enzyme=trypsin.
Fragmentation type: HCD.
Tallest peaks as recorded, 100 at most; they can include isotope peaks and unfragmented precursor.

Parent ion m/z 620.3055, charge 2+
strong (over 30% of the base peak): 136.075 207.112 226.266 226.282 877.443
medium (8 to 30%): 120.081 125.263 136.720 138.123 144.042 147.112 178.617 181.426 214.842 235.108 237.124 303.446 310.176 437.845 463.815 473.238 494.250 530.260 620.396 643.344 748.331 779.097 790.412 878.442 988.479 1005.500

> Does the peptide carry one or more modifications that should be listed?
Nope.

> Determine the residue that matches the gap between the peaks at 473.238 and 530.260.
The spacing of 57.022 matches glycine (G), whose residue mass is 57.021.

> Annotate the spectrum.
y1+ 147.112; y2+ 310.176; y3+ 473.238; y4+ 530.260; y5+ 643.344; y6+ 790.412; y7+ 877.443; y8+ 1005.500; b2+ 235.108; y8-NH3+ 988.479; y8-H2O++ 494.250; a2+ 207.112; imm(F) 120.081; imm(Y) 136.075; y7+ isotope 878.442

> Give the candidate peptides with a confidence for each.
AYQSFLGYYK
Chance of being right: 0.99

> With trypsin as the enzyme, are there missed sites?
The peptide contains none.

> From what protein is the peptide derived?
ATP-dependent RNA helicase (CHLRE_16g661900v5, A0A2K3CTK9, Chlamydomonas reinhardtii), residues 490 to 499 (other genes whose proteins hold it: 1).